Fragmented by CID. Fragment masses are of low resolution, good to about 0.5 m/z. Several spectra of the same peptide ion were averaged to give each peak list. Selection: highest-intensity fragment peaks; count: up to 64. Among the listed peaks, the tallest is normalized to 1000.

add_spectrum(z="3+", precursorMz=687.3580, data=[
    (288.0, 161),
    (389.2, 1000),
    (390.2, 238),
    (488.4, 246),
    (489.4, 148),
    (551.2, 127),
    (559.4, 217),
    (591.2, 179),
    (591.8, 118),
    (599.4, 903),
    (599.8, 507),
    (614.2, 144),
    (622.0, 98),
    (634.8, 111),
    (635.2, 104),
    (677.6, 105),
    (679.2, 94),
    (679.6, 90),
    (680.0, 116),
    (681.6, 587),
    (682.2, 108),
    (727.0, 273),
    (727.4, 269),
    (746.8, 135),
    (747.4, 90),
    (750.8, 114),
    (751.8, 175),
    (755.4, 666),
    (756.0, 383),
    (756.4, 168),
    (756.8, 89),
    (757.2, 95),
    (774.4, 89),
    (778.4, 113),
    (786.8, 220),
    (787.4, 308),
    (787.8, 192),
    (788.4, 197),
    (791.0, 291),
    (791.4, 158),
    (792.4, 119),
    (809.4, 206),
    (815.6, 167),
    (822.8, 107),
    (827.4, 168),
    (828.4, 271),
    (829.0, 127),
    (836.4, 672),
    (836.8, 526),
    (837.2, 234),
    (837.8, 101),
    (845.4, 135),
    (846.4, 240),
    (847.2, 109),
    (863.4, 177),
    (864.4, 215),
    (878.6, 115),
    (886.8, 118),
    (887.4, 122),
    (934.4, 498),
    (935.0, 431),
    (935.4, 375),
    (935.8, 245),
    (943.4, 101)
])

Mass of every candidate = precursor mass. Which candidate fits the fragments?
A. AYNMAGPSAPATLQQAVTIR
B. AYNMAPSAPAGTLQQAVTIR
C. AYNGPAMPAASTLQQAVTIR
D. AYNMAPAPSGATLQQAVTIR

Candidate A.

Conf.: secure
Peak labels: y3+ (389.2), y3+ isotope (390.2), y4+ (488.4), b5+ or y10++ (551.2), y5+ (559.4), y11++ (599.4), y12++ (635.2), parent-H2O+++ (681.6), y14++ (727.0), y15++ (755.4), b8-H2O+ (774.4), y16++ (791.0), y7+ (815.6), b17++ (836.4), b9-H2O+ (845.4), b9-NH3+ (846.4), b9+ (863.4)